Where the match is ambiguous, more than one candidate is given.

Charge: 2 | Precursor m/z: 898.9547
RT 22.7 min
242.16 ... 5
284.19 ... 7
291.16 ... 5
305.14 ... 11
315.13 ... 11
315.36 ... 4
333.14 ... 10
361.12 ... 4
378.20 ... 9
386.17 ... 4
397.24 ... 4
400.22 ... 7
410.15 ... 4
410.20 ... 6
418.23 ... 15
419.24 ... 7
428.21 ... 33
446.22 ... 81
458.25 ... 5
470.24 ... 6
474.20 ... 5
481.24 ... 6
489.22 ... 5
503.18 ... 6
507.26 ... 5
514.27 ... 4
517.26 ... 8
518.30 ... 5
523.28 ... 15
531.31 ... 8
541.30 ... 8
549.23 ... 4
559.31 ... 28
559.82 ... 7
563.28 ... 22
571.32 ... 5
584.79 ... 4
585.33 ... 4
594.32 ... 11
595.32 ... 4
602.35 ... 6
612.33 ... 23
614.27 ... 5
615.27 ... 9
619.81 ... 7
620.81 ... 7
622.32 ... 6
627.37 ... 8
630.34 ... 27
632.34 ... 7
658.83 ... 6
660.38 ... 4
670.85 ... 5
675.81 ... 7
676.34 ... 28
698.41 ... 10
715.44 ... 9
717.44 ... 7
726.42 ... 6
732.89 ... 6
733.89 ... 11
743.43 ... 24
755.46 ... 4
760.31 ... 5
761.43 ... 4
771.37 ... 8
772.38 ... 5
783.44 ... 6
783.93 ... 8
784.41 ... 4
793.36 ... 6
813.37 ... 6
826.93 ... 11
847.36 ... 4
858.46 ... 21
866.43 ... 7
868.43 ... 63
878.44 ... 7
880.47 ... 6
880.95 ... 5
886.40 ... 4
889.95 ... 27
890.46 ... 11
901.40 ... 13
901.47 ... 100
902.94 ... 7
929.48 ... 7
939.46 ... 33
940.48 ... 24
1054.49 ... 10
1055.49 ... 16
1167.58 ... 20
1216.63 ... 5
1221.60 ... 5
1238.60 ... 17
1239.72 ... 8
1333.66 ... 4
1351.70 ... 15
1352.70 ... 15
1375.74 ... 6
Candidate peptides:
1. SGSTIIAIDAPAHGQSSGK: 0.50
2. SGSTIIALDAPAHGQSSGK: 0.50
Mass alone cannot separate the I and L versions.
Precursor neutral mass: 1795.895 Da
Fragment annotation for the leading candidate: b(5) 446.22, y(9) 868.43, y(10) 939.46, b(5)-H2O 428.21, y(14)^2+ 676.34, b(6) 559.31, precursor-H2O^2+ 889.95, b(7) 630.34, b(8) 743.43, b(7)-H2O 612.33, y(6) 563.28, b(9) 858.46, y(12) 1167.58, y(13) 1238.60, y(14) 1351.70, y(14) iso1 1352.70, a(5) 418.23, b(4)-H2O 315.13, y(17)^2+ 826.93, y(11) 1054.49, b(4) 333.14, a(8) 715.44, y(4) 378.20, a(6) 531.31, b(6)-H2O 541.30, y(8) 771.37, b(10) 929.48, y(13)^2+ 619.81, y(10)^2+ 470.24, a(7) 602.35, y(15)^2+ 732.89, y(3) 291.16, y(13)-NH3 1221.60, y(5)-NH3 489.22, b(13)-H2O 1216.63, y(14)-H2O 1333.66

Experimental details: The origin of the sample is Flavobacterium sp. F52. Proteolytic enzyme: trypsin. Mass spectrometer: Orbitrap Fusion.